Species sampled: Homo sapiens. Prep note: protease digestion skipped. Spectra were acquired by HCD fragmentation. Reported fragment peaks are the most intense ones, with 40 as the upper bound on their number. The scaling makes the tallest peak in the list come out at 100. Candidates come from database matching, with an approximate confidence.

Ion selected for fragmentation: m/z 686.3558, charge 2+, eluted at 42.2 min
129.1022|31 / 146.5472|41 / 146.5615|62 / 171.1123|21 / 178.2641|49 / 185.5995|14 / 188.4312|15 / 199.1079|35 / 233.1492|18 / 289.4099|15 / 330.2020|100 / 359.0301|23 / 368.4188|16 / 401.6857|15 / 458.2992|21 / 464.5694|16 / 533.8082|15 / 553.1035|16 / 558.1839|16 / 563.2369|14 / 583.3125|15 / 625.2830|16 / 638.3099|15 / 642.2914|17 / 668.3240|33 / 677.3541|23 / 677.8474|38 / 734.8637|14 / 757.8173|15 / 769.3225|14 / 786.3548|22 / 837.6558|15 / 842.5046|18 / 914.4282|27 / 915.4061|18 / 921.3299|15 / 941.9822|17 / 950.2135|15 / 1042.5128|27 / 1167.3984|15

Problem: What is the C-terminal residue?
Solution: Leucine or isoleucine, L/I.

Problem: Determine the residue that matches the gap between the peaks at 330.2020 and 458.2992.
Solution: Between the peaks lies a gap of 128.0972, matching lysine (K), for which the residue mass is 128.0950.

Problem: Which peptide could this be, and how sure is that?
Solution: [Acetyl]-MNNQKQQKPTL
Posterior probability: 99%

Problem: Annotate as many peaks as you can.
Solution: {"233.1492": "y2", "330.2020": "y3", "458.2992": "y4", "842.5046": "y7", "786.3548": "b6", "914.4282": "b7", "1042.5128": "b8", "533.8082": "y9-H2O^2", "769.3225": "b6-NH3", "677.3541": "precursor-H2O^2", "677.8474": "precursor-NH3^2"}

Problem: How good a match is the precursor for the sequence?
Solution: Calculation gives m/z 686.3561, hence an error of -0.4 ppm.

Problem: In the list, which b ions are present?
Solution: b6, b7 and b8.